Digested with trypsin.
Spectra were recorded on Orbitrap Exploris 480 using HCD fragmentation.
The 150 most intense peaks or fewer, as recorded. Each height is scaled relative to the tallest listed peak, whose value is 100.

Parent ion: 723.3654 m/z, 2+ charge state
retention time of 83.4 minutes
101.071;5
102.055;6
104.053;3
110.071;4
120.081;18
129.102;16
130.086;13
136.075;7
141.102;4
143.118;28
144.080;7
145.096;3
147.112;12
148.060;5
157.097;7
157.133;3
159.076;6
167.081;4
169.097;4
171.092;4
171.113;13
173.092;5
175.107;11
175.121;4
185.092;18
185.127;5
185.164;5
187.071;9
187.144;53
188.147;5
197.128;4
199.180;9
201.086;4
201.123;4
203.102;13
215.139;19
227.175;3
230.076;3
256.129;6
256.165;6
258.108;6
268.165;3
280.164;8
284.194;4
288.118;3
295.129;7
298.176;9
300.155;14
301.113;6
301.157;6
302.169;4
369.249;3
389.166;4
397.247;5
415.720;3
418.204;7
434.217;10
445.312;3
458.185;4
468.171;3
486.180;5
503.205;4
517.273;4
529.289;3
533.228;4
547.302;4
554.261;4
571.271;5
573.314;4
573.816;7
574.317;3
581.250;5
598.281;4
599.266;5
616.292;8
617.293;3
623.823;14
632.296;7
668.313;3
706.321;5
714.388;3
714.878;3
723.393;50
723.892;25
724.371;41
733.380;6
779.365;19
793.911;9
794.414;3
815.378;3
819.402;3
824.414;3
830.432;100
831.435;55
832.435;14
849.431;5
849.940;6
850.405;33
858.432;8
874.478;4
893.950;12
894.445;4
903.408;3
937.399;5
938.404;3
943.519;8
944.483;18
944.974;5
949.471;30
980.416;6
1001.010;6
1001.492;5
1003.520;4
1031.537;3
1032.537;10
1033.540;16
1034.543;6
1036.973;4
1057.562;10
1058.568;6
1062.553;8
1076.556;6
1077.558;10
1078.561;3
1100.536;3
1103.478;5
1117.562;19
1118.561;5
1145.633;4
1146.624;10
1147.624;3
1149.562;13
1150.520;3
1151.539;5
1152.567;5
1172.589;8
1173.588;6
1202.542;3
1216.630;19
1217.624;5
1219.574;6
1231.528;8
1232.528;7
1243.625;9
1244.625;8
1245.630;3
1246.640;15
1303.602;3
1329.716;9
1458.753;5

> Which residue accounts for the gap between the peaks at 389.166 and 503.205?
The two peaks differ by 114.039; this matches asparagine (N), residue mass 114.043.

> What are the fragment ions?
175.107 → a2
175.121 → y1
185.092 → b2-H2O
203.102 → b2
256.129 → b3-H2O
288.118 → internal TAD
301.113 → internal ADN
389.166 → b4
415.720 → y6²⁺
434.217 → y3
486.180 → b5-NH3
503.205 → b5
529.289 → y8²⁺
547.302 → y4
598.281 → b6-H2O
599.266 → b6-NH3
616.292 → b6
617.293 → b6 iso1
733.380 → y5
830.432 → y6
831.435 → y6 iso1
832.435 → y6 iso2
943.519 → y7
1057.562 → y8
1058.568 → y8 iso1
1172.589 → y9
1173.588 → y9 iso1
1243.625 → y10
1244.625 → y10 iso1
1245.630 → y10 iso2

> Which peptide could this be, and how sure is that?
- TTADNLPWIC(cam)VR (confidence 99%)
Likely also present: TISAEEFNKMFE/2 at m/z 723.33, with y1 148.060, b2 215.139, y2 295.129, b3 302.169, y4 554.261, y6 815.378, b10 1151.539, y10 1231.528